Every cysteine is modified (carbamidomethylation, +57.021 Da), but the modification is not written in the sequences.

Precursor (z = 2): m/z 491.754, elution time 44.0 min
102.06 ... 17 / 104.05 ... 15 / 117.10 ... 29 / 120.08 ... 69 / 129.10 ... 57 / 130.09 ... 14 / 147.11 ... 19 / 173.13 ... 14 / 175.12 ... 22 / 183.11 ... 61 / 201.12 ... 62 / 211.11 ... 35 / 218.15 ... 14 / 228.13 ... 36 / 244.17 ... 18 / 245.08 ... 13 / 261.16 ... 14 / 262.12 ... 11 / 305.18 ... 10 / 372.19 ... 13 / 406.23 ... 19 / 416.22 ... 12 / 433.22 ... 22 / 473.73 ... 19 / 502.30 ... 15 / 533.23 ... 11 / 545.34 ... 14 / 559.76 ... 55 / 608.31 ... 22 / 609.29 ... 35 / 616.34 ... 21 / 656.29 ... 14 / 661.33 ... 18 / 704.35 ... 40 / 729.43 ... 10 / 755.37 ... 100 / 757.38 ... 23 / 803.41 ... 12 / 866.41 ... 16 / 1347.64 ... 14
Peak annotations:
755.37,y7
120.08,immonium F
201.12,y2-NH3
129.10,y1-H2O
228.13,b2
211.11,b2-NH3
608.31,y6
433.22,y8-H2O 2+
406.23,y4
147.11,y1
866.41,y8-NH3
104.05,immonium M
218.15,y2
130.09,y1-NH3
305.18,y3
First choice: VQFAMTSAK
Chance of being right: 0.99
Share of listed intensity explained: 49% | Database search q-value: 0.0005 | Protein: Pyruvate kinase (Pykl2, Q9VQH0) | Species: Drosophila melanogaster | Observed mass: 981.493 Da | Stretches of unproven order: V1-Q2, A4-M5

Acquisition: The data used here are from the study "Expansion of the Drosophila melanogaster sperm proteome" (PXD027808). Species: Drosophila melanogaster. Sample details: strain: w1118; material: sperm from seminal vesicles; time: 7 days old; medium: cornmeal medium. The digestion used trypsin. Which instrument? Q Exactive.